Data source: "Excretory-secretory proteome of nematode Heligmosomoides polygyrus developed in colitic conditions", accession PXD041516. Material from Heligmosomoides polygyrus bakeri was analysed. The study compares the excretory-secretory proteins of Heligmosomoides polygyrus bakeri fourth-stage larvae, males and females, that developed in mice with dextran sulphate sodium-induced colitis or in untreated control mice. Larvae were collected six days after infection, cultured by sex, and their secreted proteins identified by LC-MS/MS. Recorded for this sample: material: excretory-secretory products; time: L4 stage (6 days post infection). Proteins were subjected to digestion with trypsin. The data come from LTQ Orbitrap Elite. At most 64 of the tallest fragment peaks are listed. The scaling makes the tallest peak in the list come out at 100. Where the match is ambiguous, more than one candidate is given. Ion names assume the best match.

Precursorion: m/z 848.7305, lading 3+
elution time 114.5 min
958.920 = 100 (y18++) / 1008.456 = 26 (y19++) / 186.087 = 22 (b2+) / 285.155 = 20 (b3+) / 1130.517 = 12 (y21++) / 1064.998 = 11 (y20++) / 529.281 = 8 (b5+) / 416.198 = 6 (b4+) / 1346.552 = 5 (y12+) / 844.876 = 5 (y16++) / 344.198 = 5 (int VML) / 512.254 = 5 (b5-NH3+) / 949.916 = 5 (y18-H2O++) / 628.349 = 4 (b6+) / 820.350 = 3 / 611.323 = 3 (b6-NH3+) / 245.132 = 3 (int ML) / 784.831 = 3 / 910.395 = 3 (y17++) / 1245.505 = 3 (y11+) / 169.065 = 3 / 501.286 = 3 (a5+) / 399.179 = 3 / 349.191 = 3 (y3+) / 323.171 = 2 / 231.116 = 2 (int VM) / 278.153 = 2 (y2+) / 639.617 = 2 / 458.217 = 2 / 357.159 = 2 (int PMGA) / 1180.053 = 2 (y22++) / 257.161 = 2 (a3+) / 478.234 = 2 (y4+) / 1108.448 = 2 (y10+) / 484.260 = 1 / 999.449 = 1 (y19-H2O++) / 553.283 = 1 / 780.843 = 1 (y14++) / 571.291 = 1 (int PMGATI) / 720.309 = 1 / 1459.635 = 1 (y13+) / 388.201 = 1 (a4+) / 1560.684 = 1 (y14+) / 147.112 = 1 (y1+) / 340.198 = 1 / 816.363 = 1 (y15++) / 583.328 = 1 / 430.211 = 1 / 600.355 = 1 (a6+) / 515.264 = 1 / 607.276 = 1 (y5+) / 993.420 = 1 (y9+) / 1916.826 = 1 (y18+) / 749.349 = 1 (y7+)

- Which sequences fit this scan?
  ANVMLVPMGATITHDDEAAEEAMK (prob. 99%)

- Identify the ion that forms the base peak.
  The peak at m/z 958.920 is y18++: the last 18 residues (PMGATITHDDEAAEEAMK), charge 2+.

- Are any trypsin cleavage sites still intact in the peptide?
  None were missed.